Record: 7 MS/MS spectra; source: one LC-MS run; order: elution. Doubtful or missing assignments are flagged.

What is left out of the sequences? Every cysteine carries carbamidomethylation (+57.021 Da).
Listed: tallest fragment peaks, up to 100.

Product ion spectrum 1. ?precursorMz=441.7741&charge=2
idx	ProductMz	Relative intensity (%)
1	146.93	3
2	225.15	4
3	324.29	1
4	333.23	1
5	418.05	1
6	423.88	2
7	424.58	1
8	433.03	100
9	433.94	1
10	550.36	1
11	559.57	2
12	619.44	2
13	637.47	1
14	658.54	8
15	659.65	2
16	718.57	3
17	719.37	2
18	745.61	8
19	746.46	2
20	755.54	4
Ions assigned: {"b2": 225.15, "b3": 324.29, "precursor-H2O^2+": 433.03, "b6-H2O": 619.44, "b6": 637.47, "y6": 658.54, "y6 iso1": 659.65, "b7-H2O": 718.57, "y7": 745.61, "y7 iso1": 746.46}
Call: HSVLISVK
Confidence in the match: 99%
Next best: none
Monoisotopic mass: 881.5335 Da
Precursor error: +0.2 ppm
Matched intensity: 88%

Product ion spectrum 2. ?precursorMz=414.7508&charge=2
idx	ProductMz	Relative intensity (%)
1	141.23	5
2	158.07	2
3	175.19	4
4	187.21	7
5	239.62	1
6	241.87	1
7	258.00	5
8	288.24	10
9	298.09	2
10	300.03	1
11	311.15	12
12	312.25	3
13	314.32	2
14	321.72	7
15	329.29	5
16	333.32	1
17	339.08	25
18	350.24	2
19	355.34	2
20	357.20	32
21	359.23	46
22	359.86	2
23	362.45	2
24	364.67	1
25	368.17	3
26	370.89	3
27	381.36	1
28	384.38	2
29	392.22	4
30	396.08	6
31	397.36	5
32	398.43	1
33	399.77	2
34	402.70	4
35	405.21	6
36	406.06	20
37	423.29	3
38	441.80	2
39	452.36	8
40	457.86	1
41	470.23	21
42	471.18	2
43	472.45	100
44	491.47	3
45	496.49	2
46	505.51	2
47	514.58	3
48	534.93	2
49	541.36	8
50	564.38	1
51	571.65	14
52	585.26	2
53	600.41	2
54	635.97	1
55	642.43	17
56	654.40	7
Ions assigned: {"y1": 175.19, "b2": 187.21, "y2": 288.24, "y6^2+": 321.72, "b4-H2O": 339.08, "b4": 357.20, "y3": 359.23, "precursor-H2O^2+": 406.06, "b5-H2O": 452.36, "b5": 470.23, "b5 iso1": 471.18, "y4": 472.45, "b6": 541.36, "y6": 642.43, "b7": 654.40}
Call: ADAVLALR
Confidence in the match: 99%
Next best: none
Monoisotopic mass: 827.4865 Da
Precursor error: +0.7 ppm
Matched intensity: 72%
Termini: one end was not made by the enzyme

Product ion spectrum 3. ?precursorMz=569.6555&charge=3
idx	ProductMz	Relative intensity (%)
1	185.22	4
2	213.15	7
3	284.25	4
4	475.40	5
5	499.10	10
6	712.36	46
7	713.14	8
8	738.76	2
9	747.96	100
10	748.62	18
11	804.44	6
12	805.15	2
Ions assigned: {"a2": 185.22, "b2": 213.15, "b3": 284.25, "y13^3+": 475.40, "y14^3+": 499.10, "y13^2+": 712.36, "y14^2+": 747.96, "y15^2+": 804.44}
Call: VLAPTAVSETVLN(deam)VHR
Confidence in the match: 75%
Next best: none

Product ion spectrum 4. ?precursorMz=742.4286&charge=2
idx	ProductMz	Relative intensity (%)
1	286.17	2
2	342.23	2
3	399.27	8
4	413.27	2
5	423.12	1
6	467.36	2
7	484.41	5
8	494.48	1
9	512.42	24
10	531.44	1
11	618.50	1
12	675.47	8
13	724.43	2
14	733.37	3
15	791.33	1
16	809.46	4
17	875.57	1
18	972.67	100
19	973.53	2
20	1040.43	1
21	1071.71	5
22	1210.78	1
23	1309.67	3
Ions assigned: {"a5": 484.41, "b5-H2O": 494.48, "b5": 512.42, "y5": 531.44, "y6": 618.50, "y7": 675.47, "precursor-H2O^2+": 733.37, "b8": 809.46, "y10": 972.67, "y10 iso1": 973.53, "y11": 1071.71, "b13": 1210.78, "b14": 1309.67}
Call: ILDAVPSIGSSVAVR
Confidence in the match: 99%
Next best: none
Monoisotopic mass: 1482.8406 Da
Precursor error: +1.4 ppm
Matched intensity: 87%
Termini: one end was not made by the enzyme

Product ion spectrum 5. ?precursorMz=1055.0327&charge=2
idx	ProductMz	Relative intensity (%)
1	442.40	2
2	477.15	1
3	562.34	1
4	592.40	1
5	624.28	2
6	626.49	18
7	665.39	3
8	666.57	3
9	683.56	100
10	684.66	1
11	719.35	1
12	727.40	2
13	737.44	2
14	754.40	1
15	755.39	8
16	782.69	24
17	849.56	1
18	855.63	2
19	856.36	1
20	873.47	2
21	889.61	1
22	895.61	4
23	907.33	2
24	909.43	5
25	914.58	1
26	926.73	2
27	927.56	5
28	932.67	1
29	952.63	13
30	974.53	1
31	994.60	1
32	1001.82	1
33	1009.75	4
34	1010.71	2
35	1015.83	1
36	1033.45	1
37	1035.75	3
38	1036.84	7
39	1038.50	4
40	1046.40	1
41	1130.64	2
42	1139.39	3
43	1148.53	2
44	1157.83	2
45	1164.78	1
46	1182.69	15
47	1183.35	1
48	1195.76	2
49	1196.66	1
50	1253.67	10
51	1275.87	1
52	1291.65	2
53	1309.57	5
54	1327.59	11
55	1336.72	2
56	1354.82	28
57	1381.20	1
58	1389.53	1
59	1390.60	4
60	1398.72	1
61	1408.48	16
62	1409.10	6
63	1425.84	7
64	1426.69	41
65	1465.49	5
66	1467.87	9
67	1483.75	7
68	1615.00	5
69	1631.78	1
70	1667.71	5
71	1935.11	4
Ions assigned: {"y4": 442.40, "y6": 626.49, "y7-H2O": 665.39, "y7": 683.56, "y7 iso1": 684.66, "b6-H2O": 737.44, "b6": 755.39, "y8": 782.69, "y9": 895.61, "b8-H2O": 909.43, "b8": 927.56, "y10": 952.63, "y11-H2O": 1035.75, "b9-H2O": 1038.50, "y12": 1182.69, "y13": 1253.67, "b12-H2O": 1309.57, "b12": 1327.59, "y14": 1354.82, "b13": 1426.69, "y15": 1467.87, "b14": 1483.75, "y16": 1615.00, "b16": 1667.71, "b19": 1935.11}
Call: DYN(deam)TFITAETGLVGPSPAVR
Confidence in the match: 90%
Next best: none
Monoisotopic mass: 2108.0426 Da
Precursor error: +3.9 ppm
Matched intensity: 75%

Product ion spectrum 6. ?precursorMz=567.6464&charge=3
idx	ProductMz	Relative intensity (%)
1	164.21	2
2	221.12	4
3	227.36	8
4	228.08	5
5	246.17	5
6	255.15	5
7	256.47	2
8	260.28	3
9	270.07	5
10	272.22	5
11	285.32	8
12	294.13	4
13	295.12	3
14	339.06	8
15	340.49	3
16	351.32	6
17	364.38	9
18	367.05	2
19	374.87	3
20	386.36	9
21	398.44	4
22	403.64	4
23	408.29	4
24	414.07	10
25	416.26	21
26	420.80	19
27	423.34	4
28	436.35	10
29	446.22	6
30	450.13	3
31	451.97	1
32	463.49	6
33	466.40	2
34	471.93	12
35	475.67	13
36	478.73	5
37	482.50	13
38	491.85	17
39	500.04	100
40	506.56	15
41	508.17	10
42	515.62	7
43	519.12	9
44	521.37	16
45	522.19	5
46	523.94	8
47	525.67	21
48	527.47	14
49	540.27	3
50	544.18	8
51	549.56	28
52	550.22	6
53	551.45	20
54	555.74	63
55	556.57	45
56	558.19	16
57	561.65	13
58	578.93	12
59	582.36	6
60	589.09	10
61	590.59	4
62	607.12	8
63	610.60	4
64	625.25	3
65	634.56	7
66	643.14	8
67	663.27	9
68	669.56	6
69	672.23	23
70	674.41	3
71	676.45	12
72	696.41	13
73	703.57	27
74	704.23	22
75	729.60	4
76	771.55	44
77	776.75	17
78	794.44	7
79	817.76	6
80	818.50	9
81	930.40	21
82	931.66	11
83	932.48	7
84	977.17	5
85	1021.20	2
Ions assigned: {"y2": 246.17, "b3": 364.38, "y7^2+": 386.36, "y4": 416.26, "y10^2+": 500.04, "b11^2+": 578.93, "y13^2+": 669.56, "b13^2+": 672.23, "y6": 674.41, "b6": 703.57, "y7": 771.55, "b9": 930.40}
Call: YEALLLGGLPEEGLAR
Confidence in the match: 99%
Next best: none
Monoisotopic mass: 1699.9145 Da
Precursor error: +1.7 ppm
Matched intensity: 29%

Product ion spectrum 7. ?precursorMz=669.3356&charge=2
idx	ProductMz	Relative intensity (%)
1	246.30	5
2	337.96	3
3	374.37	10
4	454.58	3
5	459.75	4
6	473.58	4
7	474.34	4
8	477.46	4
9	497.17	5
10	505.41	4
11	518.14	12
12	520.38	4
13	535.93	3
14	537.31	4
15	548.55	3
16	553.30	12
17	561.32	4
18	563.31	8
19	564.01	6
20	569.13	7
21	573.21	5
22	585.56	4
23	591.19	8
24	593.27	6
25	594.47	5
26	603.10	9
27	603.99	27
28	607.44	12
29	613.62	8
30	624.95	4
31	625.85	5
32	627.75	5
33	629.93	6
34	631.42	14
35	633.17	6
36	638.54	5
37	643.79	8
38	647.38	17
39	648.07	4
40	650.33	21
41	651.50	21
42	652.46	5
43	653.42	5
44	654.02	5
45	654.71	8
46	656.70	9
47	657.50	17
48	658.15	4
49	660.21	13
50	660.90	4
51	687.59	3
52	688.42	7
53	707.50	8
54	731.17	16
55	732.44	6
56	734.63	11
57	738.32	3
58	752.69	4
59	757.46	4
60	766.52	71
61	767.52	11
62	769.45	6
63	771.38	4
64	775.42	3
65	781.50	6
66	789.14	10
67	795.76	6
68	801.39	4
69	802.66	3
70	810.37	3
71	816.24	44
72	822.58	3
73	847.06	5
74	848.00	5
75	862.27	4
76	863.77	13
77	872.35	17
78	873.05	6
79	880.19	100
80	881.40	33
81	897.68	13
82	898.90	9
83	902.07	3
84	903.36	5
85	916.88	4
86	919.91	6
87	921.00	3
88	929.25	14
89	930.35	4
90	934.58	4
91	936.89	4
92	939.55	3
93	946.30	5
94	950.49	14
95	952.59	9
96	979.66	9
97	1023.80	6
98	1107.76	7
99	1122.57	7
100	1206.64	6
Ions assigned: {"precursor-H2O^2+": 660.21, "y6": 769.45, "b7": 816.24, "y8 or b8": 979.66}
Call: INMPLSCYQVL
Confidence in the match: 30%
Next best: none

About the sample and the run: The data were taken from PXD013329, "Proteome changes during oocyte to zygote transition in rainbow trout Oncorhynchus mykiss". The biological source of the sample is Oncorhynchus mykiss. Sample details: material: egg; extract: 1% SDS lysate, in-gel trypsin digest. Protein cleavage by trypsin. Setup: LTQ Orbitrap Elite, CID. Fragment tolerance: 0.5 m/z.